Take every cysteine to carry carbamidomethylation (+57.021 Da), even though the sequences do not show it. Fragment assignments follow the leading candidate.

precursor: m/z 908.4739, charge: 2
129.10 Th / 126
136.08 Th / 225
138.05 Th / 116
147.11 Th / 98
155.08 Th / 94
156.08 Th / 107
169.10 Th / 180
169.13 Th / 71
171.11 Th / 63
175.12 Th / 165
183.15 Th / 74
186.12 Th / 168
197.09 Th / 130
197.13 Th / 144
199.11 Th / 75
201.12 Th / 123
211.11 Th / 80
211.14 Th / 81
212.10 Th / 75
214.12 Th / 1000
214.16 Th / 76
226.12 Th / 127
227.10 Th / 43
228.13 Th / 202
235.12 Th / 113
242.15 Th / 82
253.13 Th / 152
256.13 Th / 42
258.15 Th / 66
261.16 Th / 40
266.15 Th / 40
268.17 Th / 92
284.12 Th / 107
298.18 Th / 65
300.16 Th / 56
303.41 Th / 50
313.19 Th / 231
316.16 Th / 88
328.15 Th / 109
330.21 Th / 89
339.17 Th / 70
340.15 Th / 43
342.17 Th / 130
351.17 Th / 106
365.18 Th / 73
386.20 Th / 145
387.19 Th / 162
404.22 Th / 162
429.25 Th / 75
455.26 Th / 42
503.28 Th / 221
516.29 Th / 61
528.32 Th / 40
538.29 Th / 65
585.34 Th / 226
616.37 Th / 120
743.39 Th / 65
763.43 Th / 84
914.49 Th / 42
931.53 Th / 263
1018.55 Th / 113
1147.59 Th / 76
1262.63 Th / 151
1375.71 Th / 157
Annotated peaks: 147.11 is y1 +K, 404.22 is y3 +QE, 503.28 is y4 +V, 616.37 is y5 +L, 763.43 is y6 +F, 931.53 is y8 +PA, 1018.55 is y9 +S, 1147.59 is y10 +E, 1262.63 is y11 +D, 1375.71 is y12 +L, 214.12 is b2 +VN, 313.19 is b3 +V, 129.10 is y1-H2O, 258.15 is y2-H2O, 386.20 is y3-H2O, 387.19 is y3-NH3, 914.49 is y8-NH3, 197.09 is b2-NH3, 186.12 is a2, 169.10 is internal-PA, 214.16 is internal-QL-CO, 228.13 is internal-VQ, 242.15 is internal-QL, 256.13 is internal-SPA, 261.16 is internal-FL, 316.16 is internal-PAF, 429.25 is internal-PAFL, 528.32 is internal-PAFLV
Best candidate: VNVQLDESPAFLVQEK - almost certain, 99%
Monoisotopic mass: 1814.9414 Da; Intensity explained: 56%; Backbone bonds with an ion: 12 of 15; Order not shown by the fragments: V1-N2, P9-A10, Q14-E15

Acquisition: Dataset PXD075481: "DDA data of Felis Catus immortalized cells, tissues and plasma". Origin (species): Felis catus. The sample: material: brain tissue; health: healthy. Cleavage enzyme: trypsin. How were the spectra acquired? On Q Exactive HF, using HCD.